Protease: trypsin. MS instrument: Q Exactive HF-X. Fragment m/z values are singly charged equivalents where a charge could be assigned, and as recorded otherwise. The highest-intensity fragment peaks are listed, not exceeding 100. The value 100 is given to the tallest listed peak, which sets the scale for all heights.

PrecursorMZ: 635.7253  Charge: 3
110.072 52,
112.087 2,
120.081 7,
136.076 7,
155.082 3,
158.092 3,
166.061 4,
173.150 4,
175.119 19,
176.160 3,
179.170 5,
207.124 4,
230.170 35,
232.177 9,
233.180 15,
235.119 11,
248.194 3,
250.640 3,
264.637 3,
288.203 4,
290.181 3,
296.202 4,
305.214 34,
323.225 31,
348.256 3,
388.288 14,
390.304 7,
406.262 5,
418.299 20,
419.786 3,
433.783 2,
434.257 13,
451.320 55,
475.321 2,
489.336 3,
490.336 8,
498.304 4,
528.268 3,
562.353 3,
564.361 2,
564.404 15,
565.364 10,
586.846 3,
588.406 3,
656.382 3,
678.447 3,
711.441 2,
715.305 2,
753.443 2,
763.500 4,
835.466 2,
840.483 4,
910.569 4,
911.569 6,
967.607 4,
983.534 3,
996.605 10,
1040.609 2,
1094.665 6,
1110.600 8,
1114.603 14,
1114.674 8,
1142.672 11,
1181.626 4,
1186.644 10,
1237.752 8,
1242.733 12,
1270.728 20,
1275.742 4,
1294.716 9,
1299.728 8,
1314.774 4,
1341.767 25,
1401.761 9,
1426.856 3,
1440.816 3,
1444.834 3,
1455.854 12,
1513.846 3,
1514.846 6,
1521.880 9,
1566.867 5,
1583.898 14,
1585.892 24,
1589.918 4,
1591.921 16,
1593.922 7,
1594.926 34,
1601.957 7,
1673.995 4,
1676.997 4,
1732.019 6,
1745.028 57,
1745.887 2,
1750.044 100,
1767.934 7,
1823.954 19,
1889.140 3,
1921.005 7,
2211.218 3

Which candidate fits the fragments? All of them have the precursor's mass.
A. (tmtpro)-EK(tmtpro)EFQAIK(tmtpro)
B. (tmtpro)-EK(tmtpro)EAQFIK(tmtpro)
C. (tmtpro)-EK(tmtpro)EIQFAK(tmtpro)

Option A: (tmtpro)-EK(tmtpro)EFQAIK(tmtpro).

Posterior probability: 0.99
Peak labels: 451.320: y1, 305.214: cleaved tag, 1341.767: b6, 1270.728: b5, 564.404: y2, 434.257: b1, 1242.733: a5, 1142.672: b4, 1114.674: a4, 120.081: immonium F, 406.262: a1, 763.500: y4, 498.304: b3++, 967.607: a3, 910.569: y5, 433.783: b2++